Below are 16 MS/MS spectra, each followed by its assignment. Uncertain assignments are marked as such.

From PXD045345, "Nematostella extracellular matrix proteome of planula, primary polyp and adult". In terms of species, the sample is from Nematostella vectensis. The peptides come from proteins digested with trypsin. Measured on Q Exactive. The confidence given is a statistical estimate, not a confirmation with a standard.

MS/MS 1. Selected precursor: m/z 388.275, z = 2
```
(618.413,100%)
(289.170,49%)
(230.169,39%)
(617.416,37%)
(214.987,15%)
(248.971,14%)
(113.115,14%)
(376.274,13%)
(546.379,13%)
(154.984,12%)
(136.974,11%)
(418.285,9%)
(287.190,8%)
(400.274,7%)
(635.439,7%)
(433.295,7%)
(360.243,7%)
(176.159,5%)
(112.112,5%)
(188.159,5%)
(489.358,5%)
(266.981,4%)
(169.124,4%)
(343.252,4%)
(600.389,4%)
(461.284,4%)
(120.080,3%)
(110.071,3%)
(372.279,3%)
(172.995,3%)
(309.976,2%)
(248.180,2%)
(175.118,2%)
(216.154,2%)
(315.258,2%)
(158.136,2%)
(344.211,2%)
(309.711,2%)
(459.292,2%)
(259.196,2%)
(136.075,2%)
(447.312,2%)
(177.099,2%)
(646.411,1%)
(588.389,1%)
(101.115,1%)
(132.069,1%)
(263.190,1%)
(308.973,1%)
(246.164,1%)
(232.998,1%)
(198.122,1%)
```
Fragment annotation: none made
Sequences that fit: none found

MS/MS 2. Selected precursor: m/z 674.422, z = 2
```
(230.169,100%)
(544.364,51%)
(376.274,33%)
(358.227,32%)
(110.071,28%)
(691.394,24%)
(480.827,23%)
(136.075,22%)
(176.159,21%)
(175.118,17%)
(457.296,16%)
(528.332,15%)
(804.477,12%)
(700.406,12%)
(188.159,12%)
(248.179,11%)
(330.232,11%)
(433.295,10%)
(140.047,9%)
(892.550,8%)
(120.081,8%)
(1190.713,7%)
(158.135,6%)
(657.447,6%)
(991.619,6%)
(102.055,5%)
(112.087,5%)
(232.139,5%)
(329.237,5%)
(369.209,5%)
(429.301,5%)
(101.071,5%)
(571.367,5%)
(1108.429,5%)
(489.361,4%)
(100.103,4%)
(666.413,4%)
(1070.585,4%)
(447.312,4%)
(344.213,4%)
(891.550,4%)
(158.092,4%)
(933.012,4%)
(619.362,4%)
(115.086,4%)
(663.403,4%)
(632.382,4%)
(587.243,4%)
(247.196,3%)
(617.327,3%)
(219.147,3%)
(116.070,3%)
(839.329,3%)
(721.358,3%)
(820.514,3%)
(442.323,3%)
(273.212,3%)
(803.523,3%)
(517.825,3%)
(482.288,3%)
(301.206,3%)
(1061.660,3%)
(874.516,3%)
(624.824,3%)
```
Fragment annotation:
* 101.071 = imm Q
* 136.075 = imm Y
* 230.169 = whole tag
* 330.232 = a1
* 358.227 = b1
* 376.274 = y1
* 429.301 = a2
* 447.312 = y2
* 457.296 = b2
* 528.332 = b3
* 544.364 = y3
* 657.447 = y4
* 663.403 = a4
* 691.394 = b4
* 804.477 = b5
* 820.514 = y5
* 874.516 = y6-NH3
* 891.550 = y6
Sequences that fit:
#1 [TMT6plex]-QVAYIPAK[TMT6plex]	confident

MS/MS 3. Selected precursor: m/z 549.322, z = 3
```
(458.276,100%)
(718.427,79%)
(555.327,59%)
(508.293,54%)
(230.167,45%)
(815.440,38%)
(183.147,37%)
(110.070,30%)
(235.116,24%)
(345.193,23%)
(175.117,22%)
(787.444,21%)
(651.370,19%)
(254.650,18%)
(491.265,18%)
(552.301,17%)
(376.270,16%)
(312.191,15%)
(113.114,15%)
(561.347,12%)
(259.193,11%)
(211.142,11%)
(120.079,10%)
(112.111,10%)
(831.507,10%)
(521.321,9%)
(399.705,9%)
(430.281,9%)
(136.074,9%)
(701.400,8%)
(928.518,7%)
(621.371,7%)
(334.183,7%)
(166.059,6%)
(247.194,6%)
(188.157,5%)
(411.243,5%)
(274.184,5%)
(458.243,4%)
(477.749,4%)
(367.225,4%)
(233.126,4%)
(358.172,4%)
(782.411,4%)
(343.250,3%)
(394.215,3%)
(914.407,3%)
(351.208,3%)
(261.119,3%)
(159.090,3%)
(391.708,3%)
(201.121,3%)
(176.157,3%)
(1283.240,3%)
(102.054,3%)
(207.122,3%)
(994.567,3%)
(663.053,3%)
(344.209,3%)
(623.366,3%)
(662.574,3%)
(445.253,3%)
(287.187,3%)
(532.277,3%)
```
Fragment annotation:
* 110.070 = imm H
* 136.074 = imm Y
* 175.117 = y1
* 183.147 = int(LP-CO)
* 207.122 = int(PH-CO)
* 211.142 = int(LP)
* 230.167 = whole tag
* 233.126 = int(PY-CO)
* 235.116 = int(PH)
* 254.650 = y4++
* 261.119 = int(PY)
* 274.184 = y2
* 334.183 = int(PHV)
* 345.193 = b1
* 351.208 = y6-NH3++
* 358.172 = int(PPY)
* 394.215 = y3-NH3
* 411.243 = y3
* 430.281 = a2
* 445.253 = int(PIPH)
* 458.276 = b2
* 491.265 = y4-NH3
* 508.293 = y4
* 555.327 = b3
* 621.371 = y5
* 701.400 = y6-NH3
* 718.427 = y6
* 787.444 = a5
* 815.440 = b5
* 831.507 = y7
* 928.518 = b6
* 994.567 = y8
Sequences that fit:
#1 [TMT6plex]-DLPPYLPIPHVR	confident

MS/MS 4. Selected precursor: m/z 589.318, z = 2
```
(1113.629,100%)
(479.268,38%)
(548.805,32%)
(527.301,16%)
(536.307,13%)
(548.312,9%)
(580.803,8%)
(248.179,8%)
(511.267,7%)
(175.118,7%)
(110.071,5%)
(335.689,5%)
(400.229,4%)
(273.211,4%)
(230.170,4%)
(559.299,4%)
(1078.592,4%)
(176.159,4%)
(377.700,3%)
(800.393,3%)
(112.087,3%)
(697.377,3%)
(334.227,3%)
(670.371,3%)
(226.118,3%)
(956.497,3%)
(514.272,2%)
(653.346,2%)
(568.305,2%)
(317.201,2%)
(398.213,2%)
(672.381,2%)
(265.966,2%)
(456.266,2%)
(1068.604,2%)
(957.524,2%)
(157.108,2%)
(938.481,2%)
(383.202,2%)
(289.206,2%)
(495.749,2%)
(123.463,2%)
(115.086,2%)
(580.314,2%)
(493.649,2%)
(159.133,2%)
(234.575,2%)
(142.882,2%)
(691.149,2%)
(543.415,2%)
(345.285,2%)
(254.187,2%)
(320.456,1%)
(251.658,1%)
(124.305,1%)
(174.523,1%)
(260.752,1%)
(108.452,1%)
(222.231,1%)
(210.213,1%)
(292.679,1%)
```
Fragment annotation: none made
Sequences that fit: unassigned

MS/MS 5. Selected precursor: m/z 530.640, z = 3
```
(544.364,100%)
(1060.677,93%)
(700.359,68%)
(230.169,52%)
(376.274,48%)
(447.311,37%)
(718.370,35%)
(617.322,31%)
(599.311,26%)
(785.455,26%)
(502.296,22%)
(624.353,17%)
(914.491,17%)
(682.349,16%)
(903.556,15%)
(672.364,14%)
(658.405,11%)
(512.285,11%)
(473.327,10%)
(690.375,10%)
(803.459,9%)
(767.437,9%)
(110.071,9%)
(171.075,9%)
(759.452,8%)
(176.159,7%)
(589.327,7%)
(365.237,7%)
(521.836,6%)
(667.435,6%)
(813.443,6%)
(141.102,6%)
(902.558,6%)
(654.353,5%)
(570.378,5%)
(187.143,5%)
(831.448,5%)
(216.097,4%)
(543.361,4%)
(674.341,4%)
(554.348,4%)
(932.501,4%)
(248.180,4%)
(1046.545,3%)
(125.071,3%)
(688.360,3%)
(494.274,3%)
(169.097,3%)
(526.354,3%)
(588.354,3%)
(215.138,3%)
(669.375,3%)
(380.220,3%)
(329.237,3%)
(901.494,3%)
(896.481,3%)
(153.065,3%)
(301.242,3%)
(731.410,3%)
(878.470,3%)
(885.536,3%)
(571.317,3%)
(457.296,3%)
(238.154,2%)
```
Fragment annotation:
* 110.071 = imm H
* 141.102 = int(PA-CO)
* 169.097 = int(PA)
* 187.143 = int(TI-CO)
* 215.138 = int(TI)
* 216.097 = int(TN)
* 230.169 = whole tag
* 365.237 = a1
* 376.274 = y1
* 447.311 = y2
* 502.296 = a2
* 512.285 = b2-H2O
* 526.354 = y3-H2O
* 544.364 = y3
* 589.327 = a3
* 599.311 = b3-H2O
* 617.322 = b3
* 658.405 = y4
* 690.375 = a4
* 700.359 = b4-H2O
* 718.370 = b4
* 759.452 = y5
* 803.459 = a5
* 813.443 = b5-H2O
* 831.448 = b5
* 914.491 = b6-H2O
* 932.501 = b6
* 1046.545 = b7
Sequences that fit:
#1 [TMT6plex]-YHSTITNPAK[TMT6plex]	confident

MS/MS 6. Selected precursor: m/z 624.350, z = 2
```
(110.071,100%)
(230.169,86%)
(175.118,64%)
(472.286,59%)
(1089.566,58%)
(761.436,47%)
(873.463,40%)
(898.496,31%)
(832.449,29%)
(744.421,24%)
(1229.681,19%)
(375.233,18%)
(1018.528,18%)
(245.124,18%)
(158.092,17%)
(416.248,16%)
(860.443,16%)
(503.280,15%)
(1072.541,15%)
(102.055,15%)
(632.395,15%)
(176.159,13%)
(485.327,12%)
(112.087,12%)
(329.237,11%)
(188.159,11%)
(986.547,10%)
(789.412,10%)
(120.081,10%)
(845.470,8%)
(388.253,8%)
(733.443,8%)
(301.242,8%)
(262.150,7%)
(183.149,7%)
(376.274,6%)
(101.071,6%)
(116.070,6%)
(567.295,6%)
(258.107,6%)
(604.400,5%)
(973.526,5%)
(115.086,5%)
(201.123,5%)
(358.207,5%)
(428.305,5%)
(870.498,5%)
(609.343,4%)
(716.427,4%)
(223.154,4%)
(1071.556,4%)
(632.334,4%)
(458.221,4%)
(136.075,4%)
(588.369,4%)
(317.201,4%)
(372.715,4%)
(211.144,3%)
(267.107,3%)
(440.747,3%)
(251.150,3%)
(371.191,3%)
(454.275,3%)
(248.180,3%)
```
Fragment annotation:
* 101.071 = imm Q
* 102.055 = imm E
* 112.087 = imm R-NH3
* 158.092 = y1-NH3
* 175.118 = y1
* 230.169 = whole tag
* 245.124 = y2-NH3
* 262.150 = y2
* 358.207 = y3-NH3
* 371.191 = int(LQE)
* 375.233 = y3
* 388.253 = a1
* 416.248 = b1
* 458.221 = int(SLQE)
* 503.280 = b2
* 588.369 = a3
* 632.334 = y5
* 716.427 = a4
* 744.421 = b4
* 832.449 = y7
* 845.470 = a5
* 873.463 = b5
* 986.547 = b6
Sequences that fit:
#1 [TMT6plex]-WSLQELSR	fairly confident

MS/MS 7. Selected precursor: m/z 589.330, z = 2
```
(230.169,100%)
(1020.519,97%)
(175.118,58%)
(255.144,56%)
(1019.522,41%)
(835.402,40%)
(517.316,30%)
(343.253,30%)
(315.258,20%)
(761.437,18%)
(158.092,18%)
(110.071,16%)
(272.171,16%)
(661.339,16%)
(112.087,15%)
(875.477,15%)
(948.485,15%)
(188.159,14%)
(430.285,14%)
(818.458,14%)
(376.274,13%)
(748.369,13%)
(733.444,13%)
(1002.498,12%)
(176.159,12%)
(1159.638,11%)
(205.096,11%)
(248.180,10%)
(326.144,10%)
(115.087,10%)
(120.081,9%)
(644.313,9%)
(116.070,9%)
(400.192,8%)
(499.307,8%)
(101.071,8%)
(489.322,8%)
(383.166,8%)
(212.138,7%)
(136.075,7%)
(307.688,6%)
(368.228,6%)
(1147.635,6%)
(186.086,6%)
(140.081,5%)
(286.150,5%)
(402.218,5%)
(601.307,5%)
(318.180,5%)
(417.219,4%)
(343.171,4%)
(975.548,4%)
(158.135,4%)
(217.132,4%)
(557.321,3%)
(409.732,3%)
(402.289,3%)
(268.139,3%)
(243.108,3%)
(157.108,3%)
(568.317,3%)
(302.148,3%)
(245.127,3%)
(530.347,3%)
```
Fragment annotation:
* 101.071 = imm Q
* 112.087 = imm R-NH3
* 120.081 = imm F
* 157.108 = y1-H2O
* 158.092 = y1-NH3
* 175.118 = y1
* 230.169 = whole tag
* 243.108 = int(GGQ)
* 286.150 = y2-NH3
* 302.148 = int(PFG)
* 315.258 = a1
* 343.171 = y3-NH3
* 343.253 = b1
* 400.192 = y4-NH3
* 402.289 = a2
* 417.219 = y4
* 430.285 = b2
* 489.322 = a3
* 499.307 = b3-H2O
* 517.316 = b3
* 644.313 = y6-NH3
* 661.339 = y6
* 733.444 = a5
* 748.369 = y7
* 761.437 = b5
* 818.458 = b6
* 835.402 = y8
* 875.477 = b7
Sequences that fit:
#1 [TMT6plex]-LSSPFGGQR	fairly confident

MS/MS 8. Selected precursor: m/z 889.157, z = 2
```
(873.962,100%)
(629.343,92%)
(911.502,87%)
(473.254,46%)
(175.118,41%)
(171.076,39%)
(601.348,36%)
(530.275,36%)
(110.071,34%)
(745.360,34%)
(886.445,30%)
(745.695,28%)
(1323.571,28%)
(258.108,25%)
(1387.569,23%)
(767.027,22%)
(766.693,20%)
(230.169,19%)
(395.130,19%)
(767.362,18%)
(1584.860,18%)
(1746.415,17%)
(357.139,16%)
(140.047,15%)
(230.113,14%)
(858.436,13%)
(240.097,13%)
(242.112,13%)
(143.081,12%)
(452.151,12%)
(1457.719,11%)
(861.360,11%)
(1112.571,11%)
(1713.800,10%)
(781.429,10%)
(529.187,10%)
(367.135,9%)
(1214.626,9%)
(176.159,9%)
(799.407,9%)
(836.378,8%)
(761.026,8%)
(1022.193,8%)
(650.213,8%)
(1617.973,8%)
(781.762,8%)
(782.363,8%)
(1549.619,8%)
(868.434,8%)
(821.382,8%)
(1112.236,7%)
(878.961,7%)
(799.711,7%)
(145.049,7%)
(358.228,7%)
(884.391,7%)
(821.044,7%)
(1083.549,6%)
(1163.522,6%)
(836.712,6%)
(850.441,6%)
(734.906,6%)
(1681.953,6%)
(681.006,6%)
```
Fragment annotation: none made
Sequences that fit: no reliable match

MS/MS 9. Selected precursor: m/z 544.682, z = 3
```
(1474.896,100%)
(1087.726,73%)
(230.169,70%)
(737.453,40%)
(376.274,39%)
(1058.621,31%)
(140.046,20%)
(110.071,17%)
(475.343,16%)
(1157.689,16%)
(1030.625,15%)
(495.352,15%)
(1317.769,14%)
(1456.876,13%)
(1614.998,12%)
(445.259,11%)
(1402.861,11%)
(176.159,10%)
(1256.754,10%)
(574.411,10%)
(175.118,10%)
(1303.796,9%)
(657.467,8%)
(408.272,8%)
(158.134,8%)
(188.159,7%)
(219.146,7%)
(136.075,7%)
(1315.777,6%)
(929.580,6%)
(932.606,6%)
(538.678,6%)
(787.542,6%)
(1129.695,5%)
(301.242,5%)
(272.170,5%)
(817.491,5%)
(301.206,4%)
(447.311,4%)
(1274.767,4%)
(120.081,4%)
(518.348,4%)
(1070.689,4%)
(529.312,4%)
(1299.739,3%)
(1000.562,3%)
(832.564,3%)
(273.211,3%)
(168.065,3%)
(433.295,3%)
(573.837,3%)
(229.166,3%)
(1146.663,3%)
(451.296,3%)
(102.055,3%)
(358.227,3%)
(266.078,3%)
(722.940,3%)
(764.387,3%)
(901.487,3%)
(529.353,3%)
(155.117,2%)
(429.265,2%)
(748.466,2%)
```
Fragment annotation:
* 102.055 = imm E
* 230.169 = whole tag
* 301.242 = a1
* 376.274 = y1
* 408.272 = b3++
* 475.343 = y2
* 538.678 = precursor-H2O+++
* 574.411 = y3
* 787.542 = a3
* 817.491 = y5
* 929.580 = b4
* 1030.625 = a5
* 1058.621 = b5
* 1129.695 = a6
* 1157.689 = b6
* 1256.754 = b7
* 1303.796 = y7
Sequences that fit:
#1 [TMT6plex]-VK[TMT6plex]ENEVVK[TMT6plex]	fairly confident

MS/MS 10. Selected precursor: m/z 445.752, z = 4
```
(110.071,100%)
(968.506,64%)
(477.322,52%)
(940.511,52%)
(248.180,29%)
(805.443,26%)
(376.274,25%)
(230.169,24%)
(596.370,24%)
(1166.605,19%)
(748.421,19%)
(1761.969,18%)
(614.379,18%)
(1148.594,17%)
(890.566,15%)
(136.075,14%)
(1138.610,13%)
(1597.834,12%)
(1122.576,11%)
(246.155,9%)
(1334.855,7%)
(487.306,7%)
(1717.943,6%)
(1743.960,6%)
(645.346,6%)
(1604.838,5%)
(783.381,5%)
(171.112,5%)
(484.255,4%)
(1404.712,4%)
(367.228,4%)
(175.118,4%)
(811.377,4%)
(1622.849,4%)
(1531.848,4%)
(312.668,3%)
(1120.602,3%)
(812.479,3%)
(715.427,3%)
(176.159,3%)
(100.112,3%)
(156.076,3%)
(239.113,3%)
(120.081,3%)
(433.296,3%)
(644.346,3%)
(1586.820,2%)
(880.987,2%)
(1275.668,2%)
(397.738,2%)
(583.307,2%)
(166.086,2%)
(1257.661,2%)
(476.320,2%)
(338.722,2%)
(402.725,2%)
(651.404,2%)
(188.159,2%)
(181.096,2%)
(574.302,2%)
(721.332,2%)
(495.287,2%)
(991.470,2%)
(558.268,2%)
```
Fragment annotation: none made
Sequences that fit: no confident match

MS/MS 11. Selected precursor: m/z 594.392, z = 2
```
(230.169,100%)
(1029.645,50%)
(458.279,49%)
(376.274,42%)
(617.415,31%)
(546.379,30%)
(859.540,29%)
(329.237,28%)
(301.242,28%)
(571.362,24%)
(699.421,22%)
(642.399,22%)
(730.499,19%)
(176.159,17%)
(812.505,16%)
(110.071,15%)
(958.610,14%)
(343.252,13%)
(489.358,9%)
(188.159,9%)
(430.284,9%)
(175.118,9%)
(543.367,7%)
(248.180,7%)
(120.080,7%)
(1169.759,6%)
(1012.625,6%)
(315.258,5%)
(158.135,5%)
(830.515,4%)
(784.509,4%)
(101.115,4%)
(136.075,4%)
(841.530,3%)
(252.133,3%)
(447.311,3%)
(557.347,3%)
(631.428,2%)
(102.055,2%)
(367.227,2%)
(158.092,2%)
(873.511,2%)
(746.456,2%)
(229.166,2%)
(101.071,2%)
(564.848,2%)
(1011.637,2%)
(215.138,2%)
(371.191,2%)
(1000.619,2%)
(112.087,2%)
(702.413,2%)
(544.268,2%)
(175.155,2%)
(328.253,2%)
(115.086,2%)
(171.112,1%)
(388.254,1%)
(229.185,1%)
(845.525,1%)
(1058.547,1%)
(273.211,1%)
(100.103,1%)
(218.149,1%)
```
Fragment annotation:
* 102.055 = imm E
* 171.112 = int(GI)
* 230.169 = whole tag
* 301.242 = a1
* 329.237 = b1
* 371.191 = int(EIAG)
* 376.274 = y1
* 458.279 = b2
* 489.358 = y2
* 543.367 = a3
* 546.379 = y3
* 571.362 = b3
* 617.415 = y4
* 642.399 = b4
* 699.421 = b5
* 730.499 = y5
* 784.509 = a6
* 812.505 = b6
* 841.530 = y6-H2O
* 859.540 = y6
Sequences that fit:
#1 [TMT6plex]-VEIAGIK[TMT6plex]	fairly confident

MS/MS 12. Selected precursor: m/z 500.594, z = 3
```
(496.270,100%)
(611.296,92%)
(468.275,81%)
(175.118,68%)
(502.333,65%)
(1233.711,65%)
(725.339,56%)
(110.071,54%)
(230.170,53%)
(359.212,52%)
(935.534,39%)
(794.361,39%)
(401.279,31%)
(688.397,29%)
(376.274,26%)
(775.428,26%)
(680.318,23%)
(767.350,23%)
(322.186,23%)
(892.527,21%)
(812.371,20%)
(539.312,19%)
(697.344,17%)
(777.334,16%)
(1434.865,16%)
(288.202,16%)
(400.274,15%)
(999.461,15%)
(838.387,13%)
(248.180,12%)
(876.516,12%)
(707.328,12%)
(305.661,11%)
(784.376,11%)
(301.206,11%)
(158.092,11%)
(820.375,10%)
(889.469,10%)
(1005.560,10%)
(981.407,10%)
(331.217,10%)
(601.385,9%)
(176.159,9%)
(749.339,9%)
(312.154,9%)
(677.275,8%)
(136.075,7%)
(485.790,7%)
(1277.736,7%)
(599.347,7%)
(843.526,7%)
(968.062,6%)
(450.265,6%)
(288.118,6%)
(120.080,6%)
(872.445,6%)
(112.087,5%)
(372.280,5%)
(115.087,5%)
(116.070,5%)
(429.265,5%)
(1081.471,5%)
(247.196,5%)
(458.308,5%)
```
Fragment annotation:
* 110.071 = imm H
* 112.087 = imm R-NH3
* 158.092 = y1-NH3
* 175.118 = y1
* 230.170 = whole tag
* 288.118 = int(ADT)
* 288.202 = y2
* 331.217 = a1
* 359.212 = b1
* 468.275 = a2
* 496.270 = b2
* 502.333 = y4
* 599.347 = y5-H2O
* 611.296 = b3
* 688.397 = y6
* 697.344 = a4
* 707.328 = b4-H2O
* 725.339 = b4
* 775.428 = y7
* 784.376 = a5
* 794.361 = b5-H2O
* 812.371 = b5
* 872.445 = y8-NH3
* 889.469 = y8
* 981.407 = b7-NH3
* 1081.471 = b8-H2O
Sequences that fit:
#1 [TMT6plex]-EHDNSADTLIR	confident

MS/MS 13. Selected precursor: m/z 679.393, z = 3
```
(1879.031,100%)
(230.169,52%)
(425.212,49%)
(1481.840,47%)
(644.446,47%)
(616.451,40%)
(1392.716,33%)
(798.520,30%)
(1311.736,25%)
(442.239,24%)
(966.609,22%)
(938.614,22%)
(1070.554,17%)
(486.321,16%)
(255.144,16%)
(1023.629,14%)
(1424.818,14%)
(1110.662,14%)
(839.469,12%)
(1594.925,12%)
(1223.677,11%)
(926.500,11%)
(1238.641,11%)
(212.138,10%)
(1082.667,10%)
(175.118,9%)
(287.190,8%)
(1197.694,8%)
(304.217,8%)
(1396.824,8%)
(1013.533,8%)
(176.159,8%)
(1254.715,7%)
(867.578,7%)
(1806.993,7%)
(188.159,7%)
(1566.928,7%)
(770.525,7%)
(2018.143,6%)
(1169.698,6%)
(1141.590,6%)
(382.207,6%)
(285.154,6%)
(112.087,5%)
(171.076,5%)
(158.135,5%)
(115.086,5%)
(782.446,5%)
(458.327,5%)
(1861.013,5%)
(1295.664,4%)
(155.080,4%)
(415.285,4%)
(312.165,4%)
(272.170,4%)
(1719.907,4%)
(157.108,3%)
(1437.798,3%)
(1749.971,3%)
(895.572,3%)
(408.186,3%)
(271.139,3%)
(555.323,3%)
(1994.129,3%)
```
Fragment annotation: none made
Sequences that fit: not identified

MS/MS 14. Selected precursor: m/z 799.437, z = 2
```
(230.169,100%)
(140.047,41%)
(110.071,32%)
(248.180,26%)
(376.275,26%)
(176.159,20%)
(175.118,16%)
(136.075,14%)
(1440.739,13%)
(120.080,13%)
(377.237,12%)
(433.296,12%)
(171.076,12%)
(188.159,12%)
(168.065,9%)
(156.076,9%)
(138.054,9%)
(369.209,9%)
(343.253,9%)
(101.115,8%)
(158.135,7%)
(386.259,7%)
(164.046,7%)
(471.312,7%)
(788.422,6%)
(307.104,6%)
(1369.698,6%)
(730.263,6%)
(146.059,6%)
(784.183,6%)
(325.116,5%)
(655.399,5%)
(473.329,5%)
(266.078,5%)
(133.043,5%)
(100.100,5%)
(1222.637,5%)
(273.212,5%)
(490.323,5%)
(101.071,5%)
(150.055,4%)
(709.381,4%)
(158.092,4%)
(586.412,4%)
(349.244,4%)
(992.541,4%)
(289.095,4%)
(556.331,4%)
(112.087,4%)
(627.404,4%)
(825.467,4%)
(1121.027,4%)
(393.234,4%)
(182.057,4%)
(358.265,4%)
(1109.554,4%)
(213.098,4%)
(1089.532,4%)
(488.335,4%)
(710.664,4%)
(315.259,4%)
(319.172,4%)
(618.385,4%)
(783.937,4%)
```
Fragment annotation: none made
Sequences that fit: not identified

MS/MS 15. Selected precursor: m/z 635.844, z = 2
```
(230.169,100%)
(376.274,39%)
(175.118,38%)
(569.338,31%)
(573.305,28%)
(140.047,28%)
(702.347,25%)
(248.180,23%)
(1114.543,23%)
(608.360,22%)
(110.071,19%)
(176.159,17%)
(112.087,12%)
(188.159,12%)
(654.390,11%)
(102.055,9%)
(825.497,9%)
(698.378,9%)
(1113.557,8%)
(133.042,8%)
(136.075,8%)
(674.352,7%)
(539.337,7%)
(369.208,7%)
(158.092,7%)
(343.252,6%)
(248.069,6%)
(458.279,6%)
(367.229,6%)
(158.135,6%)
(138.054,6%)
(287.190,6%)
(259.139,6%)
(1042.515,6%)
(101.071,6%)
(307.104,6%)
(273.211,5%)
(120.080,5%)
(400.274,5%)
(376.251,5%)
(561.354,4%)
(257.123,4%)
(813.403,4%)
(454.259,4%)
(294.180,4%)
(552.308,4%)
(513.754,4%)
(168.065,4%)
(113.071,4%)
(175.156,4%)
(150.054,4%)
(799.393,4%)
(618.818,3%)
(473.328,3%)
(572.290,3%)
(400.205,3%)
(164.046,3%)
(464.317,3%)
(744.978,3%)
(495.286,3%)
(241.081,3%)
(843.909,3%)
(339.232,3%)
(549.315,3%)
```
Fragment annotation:
* 102.055 = imm E
* 112.087 = imm R-NH3
* 158.092 = y1-NH3
* 175.118 = y1
* 230.169 = whole tag
* 259.139 = y2-NH3
* 294.180 = int(PPV)
* 343.252 = b1
* 458.279 = b2
* 552.308 = y5-NH3
* 569.338 = y5
* 573.305 = b3
* 674.352 = a4
* 698.378 = y6
* 702.347 = b4
* 799.393 = b5
* 813.403 = y7
Sequences that fit:
#1 [TMT6plex]-LDDEPPVTR	fairly confident

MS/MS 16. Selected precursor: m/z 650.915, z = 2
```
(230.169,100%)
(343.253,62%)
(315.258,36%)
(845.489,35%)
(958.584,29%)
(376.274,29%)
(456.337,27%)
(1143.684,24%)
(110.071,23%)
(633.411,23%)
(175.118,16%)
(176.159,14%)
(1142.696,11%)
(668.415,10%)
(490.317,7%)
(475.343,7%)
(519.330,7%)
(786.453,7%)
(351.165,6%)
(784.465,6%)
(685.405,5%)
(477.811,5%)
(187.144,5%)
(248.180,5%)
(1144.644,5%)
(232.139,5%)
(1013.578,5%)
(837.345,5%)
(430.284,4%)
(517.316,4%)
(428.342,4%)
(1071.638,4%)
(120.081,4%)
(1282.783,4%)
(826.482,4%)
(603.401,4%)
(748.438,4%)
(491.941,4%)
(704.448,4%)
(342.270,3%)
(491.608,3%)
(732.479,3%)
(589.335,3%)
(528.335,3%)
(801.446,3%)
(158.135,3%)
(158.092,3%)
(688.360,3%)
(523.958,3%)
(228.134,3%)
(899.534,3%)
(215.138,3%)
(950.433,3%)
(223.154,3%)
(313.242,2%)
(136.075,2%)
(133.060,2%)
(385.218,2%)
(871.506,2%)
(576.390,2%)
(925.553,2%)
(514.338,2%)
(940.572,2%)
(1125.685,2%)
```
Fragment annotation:
* 230.169 = whole tag
* 315.258 = a1
* 343.253 = b1
* 376.274 = y1
* 428.342 = a2
* 456.337 = b2
* 475.343 = y2
* 576.390 = y3
* 633.411 = y4
* 668.415 = b4
* 748.438 = y5
* 826.482 = b6
* 845.489 = y6
* 925.553 = b7
* 940.572 = y7-H2O
Sequences that fit:
#1 [TMT6plex]-ILPDGTVK[TMT6plex]	fairly confident